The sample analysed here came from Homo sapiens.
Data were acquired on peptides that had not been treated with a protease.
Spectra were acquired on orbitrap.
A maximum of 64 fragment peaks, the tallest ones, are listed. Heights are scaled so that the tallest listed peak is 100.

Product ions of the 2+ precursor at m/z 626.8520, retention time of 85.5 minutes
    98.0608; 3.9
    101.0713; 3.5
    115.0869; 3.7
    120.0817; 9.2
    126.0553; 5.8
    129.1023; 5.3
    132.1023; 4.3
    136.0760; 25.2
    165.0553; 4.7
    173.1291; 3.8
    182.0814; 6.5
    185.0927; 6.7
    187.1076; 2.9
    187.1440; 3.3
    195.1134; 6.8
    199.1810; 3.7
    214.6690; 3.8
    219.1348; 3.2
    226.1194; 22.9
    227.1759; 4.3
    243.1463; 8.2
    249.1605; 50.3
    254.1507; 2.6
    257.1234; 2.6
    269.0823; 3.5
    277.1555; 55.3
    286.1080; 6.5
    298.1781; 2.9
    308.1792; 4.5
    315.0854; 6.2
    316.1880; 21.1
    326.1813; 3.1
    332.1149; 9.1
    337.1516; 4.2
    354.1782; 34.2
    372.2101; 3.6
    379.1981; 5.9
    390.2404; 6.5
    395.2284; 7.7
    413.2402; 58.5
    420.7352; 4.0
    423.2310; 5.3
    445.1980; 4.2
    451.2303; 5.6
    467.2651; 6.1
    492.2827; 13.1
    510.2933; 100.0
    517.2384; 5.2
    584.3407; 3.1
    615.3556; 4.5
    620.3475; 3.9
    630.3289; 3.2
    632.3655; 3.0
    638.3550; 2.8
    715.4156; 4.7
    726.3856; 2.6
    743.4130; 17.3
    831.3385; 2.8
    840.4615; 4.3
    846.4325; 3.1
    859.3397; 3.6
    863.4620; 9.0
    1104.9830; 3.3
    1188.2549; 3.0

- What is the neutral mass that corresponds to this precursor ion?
  1251.689 Da, calculated as (m/z − 1.00728) × 2.

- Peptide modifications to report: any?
  No reportable modification.

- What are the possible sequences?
  YLLPQQPPPSL (prob. 99%)

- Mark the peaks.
  immonium Q at 101.07 | y1+ at 132.10 | immonium Y at 136.08 | int. PS at 185.09 | int. PP at 195.11 | int. LL-CO at 199.18 | y2+ at 219.13 | int. PQ at 226.12 | int. LL at 227.18 | a2+ at 249.16 | int. QQ at 257.12 | b2+ at 277.16 | y3-H2O+ at 298.18 | y3+ at 316.19 | int. PQQ at 354.18 | int. PPPS at 379.20 | b3+ at 390.24 | y4-H2O+ at 395.23 | y4+ at 413.24 | int. PQQP at 451.23 | int. LPQQ at 467.27 | y5-H2O+ at 492.28 | y5+ at 510.29 | b5+ at 615.36 | y6-H2O+ at 620.35 | y6+ at 638.36 | a6+ at 715.42 | b6-NH3+ at 726.39 | b6+ at 743.41 | b7+ at 840.46 | y8-NH3+ at 846.43 | y8+ at 863.46

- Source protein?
  Protein scribble homolog (SCRIB, Q14160), residues 414 to 424.

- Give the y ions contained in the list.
  y1, y2, y3, y4, y5, y6 and y8.